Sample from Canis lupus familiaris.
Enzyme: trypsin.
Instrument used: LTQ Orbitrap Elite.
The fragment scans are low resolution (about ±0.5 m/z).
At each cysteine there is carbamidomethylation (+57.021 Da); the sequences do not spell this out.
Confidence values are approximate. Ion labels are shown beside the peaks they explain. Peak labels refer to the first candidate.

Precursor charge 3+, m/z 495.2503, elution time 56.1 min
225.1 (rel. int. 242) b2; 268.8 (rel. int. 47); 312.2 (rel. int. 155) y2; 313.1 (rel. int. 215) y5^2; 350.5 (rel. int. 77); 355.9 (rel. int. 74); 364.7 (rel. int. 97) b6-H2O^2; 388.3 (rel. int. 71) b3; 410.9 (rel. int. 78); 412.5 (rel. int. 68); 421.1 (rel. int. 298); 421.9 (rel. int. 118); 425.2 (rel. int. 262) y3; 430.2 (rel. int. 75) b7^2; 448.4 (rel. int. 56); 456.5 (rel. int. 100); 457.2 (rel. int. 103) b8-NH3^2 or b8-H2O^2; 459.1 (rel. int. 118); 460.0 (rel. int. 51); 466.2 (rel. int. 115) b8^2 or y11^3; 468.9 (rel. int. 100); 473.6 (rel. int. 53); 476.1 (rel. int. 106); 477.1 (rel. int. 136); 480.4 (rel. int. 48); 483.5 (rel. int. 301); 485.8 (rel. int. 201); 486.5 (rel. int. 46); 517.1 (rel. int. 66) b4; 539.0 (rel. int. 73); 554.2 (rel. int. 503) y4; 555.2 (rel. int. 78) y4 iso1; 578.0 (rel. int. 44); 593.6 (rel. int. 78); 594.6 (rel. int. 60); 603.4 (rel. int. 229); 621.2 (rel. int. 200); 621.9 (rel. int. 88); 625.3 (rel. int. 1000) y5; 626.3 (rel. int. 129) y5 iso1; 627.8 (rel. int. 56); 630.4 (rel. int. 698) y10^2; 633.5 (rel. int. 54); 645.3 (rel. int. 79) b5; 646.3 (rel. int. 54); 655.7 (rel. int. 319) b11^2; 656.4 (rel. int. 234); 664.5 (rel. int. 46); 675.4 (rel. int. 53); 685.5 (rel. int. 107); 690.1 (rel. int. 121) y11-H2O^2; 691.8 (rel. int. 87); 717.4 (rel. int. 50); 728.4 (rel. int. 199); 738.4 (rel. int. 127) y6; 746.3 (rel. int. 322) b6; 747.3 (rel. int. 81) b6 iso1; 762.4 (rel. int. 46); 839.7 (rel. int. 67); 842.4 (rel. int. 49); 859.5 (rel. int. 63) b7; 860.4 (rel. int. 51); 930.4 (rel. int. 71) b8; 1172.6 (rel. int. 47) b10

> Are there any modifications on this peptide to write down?
No.

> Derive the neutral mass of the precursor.
Using (m/z − 1.00728) × 3, the mass is 1482.729 Da.

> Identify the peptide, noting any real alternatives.
SHYEQTLAELHR - very high

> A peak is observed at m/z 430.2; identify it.
m/z 430.2 represents b7^2, namely the first 7 residues (SHYEQTL), charge 2+.

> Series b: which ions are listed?
b2, b3, b4, b5, b6, b7, b8, b10 and b11.

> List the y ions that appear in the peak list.
y2, y3, y4, y5, y6 and y10.